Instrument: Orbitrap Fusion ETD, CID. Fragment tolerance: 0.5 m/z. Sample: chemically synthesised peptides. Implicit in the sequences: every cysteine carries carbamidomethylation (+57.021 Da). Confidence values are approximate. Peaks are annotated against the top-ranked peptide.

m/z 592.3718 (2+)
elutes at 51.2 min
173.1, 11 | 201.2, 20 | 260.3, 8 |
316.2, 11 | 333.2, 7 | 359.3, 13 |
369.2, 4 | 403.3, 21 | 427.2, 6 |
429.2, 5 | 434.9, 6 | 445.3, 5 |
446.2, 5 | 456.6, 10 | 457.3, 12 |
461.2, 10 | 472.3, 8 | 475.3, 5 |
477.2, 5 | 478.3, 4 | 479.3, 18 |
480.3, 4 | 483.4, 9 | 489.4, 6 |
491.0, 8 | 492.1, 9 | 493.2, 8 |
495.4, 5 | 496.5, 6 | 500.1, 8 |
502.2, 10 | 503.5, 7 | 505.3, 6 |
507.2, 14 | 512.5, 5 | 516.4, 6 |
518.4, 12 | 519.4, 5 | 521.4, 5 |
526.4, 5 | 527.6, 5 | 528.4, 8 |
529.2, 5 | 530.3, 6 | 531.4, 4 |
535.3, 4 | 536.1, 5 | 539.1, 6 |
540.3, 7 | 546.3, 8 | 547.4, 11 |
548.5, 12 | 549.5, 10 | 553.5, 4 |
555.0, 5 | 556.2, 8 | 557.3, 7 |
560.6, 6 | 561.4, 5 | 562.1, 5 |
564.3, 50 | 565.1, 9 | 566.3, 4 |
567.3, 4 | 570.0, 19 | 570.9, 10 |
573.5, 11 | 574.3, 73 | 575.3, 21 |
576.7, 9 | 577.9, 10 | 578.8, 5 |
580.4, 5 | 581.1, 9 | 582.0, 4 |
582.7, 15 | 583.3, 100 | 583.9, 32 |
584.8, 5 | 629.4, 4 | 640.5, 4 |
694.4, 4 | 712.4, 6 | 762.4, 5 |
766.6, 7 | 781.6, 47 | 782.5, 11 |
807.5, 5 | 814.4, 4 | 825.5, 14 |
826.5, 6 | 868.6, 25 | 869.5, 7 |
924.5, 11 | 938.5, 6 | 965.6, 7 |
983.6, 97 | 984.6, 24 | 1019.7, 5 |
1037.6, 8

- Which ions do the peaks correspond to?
  - y2 +IK, 260.3
- y3 +V, 359.3
- y4 +L, 472.3
- y7 +PVL, 781.6
- y8 +S, 868.6
- y9 +D, 983.6
- b2 +SL, 201.2
- b3 +D, 316.2
- b4 +S, 403.3
- b5 +P, 500.1
- b7 +VL, 712.4
- b8 +L, 825.5
- b9 +V, 924.5
- b10 +I, 1037.6
- y9-H2O, 965.6
- b7-H2O, 694.4
- b8-H2O, 807.5
- b10-H2O, 1019.7
- a2, 173.1
- prec-H2O²⁺, 583.3
- y7 isotope, 782.5
- b8 isotope, 826.5
- y8 isotope, 869.5
- y9 isotope, 984.6

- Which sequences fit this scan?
  SLDSPVLLVIK
Assignment confidence: very strong
Alternatives: -